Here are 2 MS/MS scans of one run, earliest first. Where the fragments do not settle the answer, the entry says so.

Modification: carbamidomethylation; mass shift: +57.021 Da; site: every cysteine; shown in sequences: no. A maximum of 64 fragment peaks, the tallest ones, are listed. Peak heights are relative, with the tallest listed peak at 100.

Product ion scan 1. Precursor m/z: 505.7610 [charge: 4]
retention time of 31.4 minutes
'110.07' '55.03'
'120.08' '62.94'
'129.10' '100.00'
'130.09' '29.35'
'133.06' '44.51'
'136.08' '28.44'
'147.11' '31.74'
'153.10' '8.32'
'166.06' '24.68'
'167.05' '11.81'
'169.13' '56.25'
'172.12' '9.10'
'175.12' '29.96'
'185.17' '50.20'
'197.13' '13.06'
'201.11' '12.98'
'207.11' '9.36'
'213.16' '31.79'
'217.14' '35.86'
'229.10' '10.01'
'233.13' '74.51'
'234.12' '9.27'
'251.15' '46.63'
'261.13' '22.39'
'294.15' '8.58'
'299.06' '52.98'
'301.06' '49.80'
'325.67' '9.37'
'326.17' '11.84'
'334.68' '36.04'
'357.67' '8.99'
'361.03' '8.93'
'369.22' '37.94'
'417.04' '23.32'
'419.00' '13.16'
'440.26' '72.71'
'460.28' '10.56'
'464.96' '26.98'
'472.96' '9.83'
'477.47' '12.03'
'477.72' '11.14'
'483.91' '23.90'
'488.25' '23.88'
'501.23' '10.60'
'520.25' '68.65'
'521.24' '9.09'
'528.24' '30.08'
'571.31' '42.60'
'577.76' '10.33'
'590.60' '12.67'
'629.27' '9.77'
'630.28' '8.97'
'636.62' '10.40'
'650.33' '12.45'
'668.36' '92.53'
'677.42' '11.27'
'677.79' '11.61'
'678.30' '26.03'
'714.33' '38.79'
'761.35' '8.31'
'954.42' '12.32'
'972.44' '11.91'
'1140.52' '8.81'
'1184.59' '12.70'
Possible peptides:
* IVAERPGTN[+0.9840]STGPAPMAPPR (good)
Theoretical neutral mass: 2019.0208 Da
Precursor mass error: -2.9 ppm
Source protein: Transcription intermediary factor 1-beta (TRIM28, Q13263)
Protein's organism: Homo sapiens
Peak assignments:
175.12,y1
369.22,y3
440.26,y4
571.31,y5
668.36,y6
334.68,y6²⁺
213.16,b2
1184.59,b12
326.17,y6-NH3²⁺
185.17,a2

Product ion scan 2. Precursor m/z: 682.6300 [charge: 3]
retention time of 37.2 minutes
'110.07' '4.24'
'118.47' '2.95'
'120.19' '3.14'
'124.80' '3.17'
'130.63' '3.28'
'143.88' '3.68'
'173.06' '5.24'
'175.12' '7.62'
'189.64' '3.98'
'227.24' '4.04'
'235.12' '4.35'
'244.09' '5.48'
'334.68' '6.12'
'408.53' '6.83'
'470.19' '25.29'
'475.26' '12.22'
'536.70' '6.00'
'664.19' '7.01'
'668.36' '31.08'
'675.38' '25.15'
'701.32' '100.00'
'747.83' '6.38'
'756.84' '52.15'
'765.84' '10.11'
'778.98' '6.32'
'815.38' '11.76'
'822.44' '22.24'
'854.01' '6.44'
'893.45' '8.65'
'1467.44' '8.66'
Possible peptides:
* DGN[+0.9840]EVEPDDDHFSIGVGSR (tentative)
* DGNEVEPDDDHFSIGVGSR isolated at M+1 (speculative)
The extra dalton could be deamidation or an isotope peak.
Source protein: RISC-loading complex subunit TARBP2 (TARBP2, Q15633)
Protein's organism: Homo sapiens
Peak assignments under the best match:
175.12,y1
475.26,y5
675.38,y7
822.44,y8
701.32,y13²⁺
765.84,y14²⁺
815.38,y15²⁺
173.06,b2
756.84,y14-H2O²⁺
110.07,Imm-H

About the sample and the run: Sample origin: Homo sapiens. The proteins had been digested by trypsin. Fragmentation method: HCD.